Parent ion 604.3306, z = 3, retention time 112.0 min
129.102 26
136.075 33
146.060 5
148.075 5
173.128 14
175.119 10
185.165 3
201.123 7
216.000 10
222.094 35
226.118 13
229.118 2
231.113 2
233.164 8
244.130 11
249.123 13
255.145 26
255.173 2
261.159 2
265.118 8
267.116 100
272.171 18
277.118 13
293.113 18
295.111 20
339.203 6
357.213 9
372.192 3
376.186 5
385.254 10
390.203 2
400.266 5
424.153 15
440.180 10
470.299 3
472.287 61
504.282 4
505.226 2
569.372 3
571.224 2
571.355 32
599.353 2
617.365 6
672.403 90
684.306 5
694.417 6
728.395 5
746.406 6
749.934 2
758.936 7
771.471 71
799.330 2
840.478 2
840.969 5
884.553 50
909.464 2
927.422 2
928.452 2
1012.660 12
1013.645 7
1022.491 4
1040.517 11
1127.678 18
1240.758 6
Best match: MYEFLDKLVTVSLPR (confident)
Mods: none
Intensity explained: 83%
Backbone bonds with an ion: 14 of 14
Organism: Streptococcus mutans
Precursor neutral mass: 1809.970 Da
Residues the ladder does not order: none
Fragment ions:
Y immonium 136.075
internal-VT-CO 173.128
y1 175.119
internal-VT 201.123
internal-LD 229.118
internal-FL-CO 233.164
internal-DK 244.130
internal-EF-CO 249.123
y2-NH3 255.145
internal-FL 261.159
internal-YE-CO 265.118
a2 267.116
y2 272.171
internal-EF 277.118
internal-YE 293.113
b2 295.111
internal-LDK 357.213
internal-EFL-H2O 372.192
internal-FLD 376.186
y3 385.254
internal-EFL 390.203
b3 424.153
internal-YEF 440.180
internal-LDKL 470.299
y4 472.287
internal-FLDK 504.282
internal-EFLD 505.226
b4 571.224
y5 571.355
y6 672.403
b5 684.306
y12(2+) 694.417
y13-H2O(2+) 749.934
y13(2+) 758.936
y7 771.471
b6 799.330
y14(2+) 840.478
y8 884.553
b7 927.422
y9 1012.660
b8-H2O 1022.491
b8 1040.517
y10 1127.678
y11 1240.758

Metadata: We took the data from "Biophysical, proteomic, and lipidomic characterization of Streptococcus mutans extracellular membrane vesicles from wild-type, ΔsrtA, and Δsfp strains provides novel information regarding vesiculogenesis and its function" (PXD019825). The origin of the sample is Streptococcus mutans serotype C. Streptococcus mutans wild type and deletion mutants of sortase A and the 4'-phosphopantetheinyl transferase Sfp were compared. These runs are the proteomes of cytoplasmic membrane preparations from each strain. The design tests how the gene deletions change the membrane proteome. Recorded for this sample: material: cytoplasmic membrane; medium: Terleckyj defined medium; genotype: sfp deletion. Digestion was done with trypsin. The mass spectrometer was Q Exactive HF.